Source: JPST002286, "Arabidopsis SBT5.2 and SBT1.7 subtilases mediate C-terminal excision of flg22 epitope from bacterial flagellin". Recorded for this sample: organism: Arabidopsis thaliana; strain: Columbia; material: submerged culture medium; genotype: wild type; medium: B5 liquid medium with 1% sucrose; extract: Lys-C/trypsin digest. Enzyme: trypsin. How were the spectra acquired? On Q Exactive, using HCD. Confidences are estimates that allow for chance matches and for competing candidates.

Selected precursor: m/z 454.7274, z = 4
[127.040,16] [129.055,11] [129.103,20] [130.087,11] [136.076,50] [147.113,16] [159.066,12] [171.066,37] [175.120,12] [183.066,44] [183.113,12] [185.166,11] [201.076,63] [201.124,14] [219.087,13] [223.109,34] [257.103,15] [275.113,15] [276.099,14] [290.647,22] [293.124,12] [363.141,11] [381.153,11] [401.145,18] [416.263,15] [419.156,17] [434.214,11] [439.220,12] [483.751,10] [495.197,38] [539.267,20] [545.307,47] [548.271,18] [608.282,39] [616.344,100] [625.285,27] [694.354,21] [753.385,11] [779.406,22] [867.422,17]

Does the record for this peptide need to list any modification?
No, there is none to report.

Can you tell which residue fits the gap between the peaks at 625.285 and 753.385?
The distance between the peaks is 128.100, which fits the residue mass of lysine (K), 128.095.

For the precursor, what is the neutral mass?
Multiplying (m/z − 1.00728) by 4 gives a neutral mass of 1814.880 Da.

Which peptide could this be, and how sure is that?
DQHNILEVNKADYEK (confident, 99%)

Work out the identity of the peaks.
136.076 -> immonium Y, 608.282 -> b5, 495.197 -> b4, 625.285 -> y5, 539.267 -> y9-H2O²⁺, 129.103 -> y1-H2O, 548.271 -> y9²⁺, 867.422 -> y7, 147.113 -> y1, 439.220 -> y3, 381.153 -> b3, 434.214 -> y7²⁺, 130.087 -> y1-NH3, 363.141 -> b3-H2O, 753.385 -> y6, 483.751 -> y8²⁺

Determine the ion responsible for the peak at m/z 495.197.
m/z 495.197 is due to b4, that is, the first 4 residues (DQHN), charge 1+.

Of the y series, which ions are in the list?
y1, y3, y5, y6, y7, y8 and y9.

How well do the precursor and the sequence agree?
Error in ppm: +0.3 (calculated m/z 454.7272).

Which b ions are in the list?
b3, b4 and b5.